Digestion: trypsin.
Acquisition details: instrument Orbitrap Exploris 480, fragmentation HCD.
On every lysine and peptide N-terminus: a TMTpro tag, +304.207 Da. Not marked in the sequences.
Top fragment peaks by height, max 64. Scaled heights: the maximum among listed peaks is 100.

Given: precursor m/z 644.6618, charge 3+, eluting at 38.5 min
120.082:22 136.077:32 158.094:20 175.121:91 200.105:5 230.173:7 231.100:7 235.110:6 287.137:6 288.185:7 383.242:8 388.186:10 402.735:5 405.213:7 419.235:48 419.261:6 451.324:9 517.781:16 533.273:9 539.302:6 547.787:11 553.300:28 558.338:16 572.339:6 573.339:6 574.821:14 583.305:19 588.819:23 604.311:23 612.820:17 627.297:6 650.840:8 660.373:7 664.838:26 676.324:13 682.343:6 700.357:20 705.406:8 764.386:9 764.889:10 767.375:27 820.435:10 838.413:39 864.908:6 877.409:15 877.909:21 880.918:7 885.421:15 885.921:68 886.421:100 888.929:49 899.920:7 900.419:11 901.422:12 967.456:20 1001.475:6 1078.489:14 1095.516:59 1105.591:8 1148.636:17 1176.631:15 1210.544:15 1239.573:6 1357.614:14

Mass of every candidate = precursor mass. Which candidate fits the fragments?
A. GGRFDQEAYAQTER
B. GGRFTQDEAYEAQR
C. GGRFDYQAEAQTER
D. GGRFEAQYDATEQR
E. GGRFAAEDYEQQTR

Candidate A. b and y ions matched to peaks: 18 for A, 5 for B, 13 for C, 9 for D and 5 for E.

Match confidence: 0.99
Ion assignments: [(120.082, "imm F"), (136.077, "imm Y"), (158.094, "y1-NH3"), (175.121, "y1"), (200.105, "int. AQ"), (231.100, "int. TE"), (235.110, "int. AY"), (287.137, "y2-NH3"), (288.185, "b3^2+"), (388.186, "y3-NH3"), (405.213, "y3"), (419.235, "b5^2+"), (419.261, "b2"), (533.273, "y4"), (547.787, "b7^2+"), (558.338, "b3-NH3"), (583.305, "b8^2+"), (604.311, "y5"), (664.838, "b9^2+"), (700.357, "b10^2+"), (705.406, "b4-NH3"), (764.386, "b11^2+"), (764.889, "b11^2+ isotope"), (767.375, "y6"), (820.435, "b5-NH3"), (838.413, "y7"), (967.456, "y8"), (1078.489, "y9-NH3"), (1095.516, "y9"), (1210.544, "y10"), (1357.614, "y11")]